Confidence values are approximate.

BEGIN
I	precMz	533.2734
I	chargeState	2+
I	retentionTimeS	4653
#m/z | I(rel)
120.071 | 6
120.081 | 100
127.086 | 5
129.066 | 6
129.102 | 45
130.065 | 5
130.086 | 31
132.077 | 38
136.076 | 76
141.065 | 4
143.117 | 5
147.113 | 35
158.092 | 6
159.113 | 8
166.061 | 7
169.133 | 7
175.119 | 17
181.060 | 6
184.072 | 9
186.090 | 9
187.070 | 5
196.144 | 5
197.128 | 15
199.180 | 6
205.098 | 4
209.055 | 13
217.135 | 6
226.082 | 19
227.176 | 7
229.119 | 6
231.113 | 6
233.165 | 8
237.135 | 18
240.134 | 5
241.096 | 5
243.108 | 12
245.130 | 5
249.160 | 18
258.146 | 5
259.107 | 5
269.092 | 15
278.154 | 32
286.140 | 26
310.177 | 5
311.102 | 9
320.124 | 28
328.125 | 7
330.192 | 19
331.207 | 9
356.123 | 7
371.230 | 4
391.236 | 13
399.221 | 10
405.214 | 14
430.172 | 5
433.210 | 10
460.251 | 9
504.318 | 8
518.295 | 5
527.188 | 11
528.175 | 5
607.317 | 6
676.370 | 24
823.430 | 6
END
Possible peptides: {"NQFGDLLMK": "confident, 99%"}
Monoisotopic mass: 1064.5325 Da | Precursor error: -0.2 ppm | Matched intensity: 46% | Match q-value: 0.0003 | Organism: Proteus mirabilis | Precursor neutral mass: 1064.532 Da | Residues whose order the peaks leave open: N1-Q2
Peak identities:
147.113 y1+
278.154 y2+
391.236 y3+
504.318 y4+
310.177 y5++
676.370 y6+
823.430 y7+
243.108 b2+
129.102 y1-H2O+
130.086 y1-NH3+
226.082 b2-NH3+
430.172 b4-NH3+
286.140 int GDL
320.124 int FGD
399.221 int GDLL
433.210 int FGDL
120.081 imm F

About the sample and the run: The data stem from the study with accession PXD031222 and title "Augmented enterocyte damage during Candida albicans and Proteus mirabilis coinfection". Organisms in this study: Candida albicans and Proteus mirabilis HI4320. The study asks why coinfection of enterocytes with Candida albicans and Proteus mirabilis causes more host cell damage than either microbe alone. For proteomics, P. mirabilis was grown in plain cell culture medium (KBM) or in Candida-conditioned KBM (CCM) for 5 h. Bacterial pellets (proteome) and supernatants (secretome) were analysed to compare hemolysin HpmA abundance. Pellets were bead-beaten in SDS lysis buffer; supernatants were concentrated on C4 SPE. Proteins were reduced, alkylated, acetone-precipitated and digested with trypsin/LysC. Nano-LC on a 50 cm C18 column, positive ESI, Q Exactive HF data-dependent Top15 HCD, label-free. Recorded for this sample: strain: HI4320; medium: KBM cell culture medium; treatment: none (unconditioned medium); time: 5 h. The protease used was trypsin. The measurements were made on Q Exactive HF.